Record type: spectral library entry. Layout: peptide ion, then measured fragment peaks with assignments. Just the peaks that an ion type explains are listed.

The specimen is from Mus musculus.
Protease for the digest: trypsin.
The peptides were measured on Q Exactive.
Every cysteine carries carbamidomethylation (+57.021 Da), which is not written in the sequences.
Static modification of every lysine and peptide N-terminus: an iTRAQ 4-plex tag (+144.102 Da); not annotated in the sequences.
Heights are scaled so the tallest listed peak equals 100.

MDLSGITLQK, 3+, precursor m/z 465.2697
101.071=5.7% [Imm-Q]
145.108=26.4% [whole tag]
187.144=48.1% [int IT-CO]
197.128=4.8% [int IT-H2O]
201.627=6.4% [y_2-NH3++]
215.139=9.9% [int IT]
242.150=2.9% [int LQ]
248.154=3.8% [a_1+]
276.149=8.7% [b_1+]
291.214=87.8% [y_1+]
391.176=83.7% [b_2+]
401.263=41.7% [y_2-H2O+]
402.246=99.9% [y_2-NH3+]
419.273=53.8% [y_2+]
476.265=11.4% [a_3+]
504.260=34.6% [b_3+]
532.357=37.3% [y_3+]
563.297=3.3% [a_4+]
573.282=23.9% [b_4-H2O+]
591.292=20.7% [b_4+]
620.317=3.0% [a_5+]
630.303=45.2% [b_5-H2O+]
633.405=23.0% [y_4+]
648.314=100.0% [b_5+]
733.404=14.3% [a_6+]
761.398=13.4% [b_6+]
844.436=18.1% [b_7-H2O+]
862.445=2.8% [b_7+]
Chance of being right: 99%